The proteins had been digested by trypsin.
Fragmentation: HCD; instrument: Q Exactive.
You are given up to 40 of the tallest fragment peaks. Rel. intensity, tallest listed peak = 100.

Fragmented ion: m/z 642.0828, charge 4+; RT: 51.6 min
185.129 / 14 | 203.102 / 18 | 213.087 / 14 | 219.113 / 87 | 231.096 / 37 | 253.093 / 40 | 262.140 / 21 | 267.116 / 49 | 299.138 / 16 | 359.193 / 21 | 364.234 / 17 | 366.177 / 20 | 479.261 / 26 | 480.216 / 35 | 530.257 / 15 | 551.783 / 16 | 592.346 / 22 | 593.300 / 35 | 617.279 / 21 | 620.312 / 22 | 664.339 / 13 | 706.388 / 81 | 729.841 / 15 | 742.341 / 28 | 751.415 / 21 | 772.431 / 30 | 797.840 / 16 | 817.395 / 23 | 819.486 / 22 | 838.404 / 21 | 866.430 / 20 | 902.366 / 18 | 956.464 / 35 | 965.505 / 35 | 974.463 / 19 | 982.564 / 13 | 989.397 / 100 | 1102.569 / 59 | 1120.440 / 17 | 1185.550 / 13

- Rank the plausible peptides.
  ILHDLNIAAFSMHHVDRYGIDK
P(correct): 99%

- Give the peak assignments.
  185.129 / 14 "?" | 203.102 / 18 "?" | 213.087 / 14 "?" | 219.113 / 87 "?" | 231.096 / 37 "?" | 253.093 / 40 "?" | 262.140 / 21 "y2" | 267.116 / 49 "?" | 299.138 / 16 "?" | 359.193 / 21 "?" | 364.234 / 17 "b3" | 366.177 / 20 "internal LHD" | 479.261 / 26 "b4" | 480.216 / 35 "?" | 530.257 / 15 "?" | 551.783 / 16 "y9 2+" | 592.346 / 22 "b5" | 593.300 / 35 "?" | 617.279 / 21 "?" | 620.312 / 22 "y10 2+" | 664.339 / 13 "?" | 706.388 / 81 "b6" | 729.841 / 15 "?" | 742.341 / 28 "?" | 751.415 / 21 "y6" | 772.431 / 30 "?" | 797.840 / 16 "?" | 817.395 / 23 "?" | 819.486 / 22 "?" | 838.404 / 21 "y14 2+" | 866.430 / 20 "y7" | 902.366 / 18 "?" | 956.464 / 35 "?" | 965.505 / 35 "y8" | 974.463 / 19 "?" | 982.564 / 13 "?" | 989.397 / 100 "?" | 1102.569 / 59 "y9" | 1120.440 / 17 "?" | 1185.550 / 13 "?"

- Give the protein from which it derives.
  Arginase (LMXM_34_1480, E9B627), residues 200 to 221.

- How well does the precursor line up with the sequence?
  The calculated m/z comes out at 642.0812, for an error of +2.4 ppm.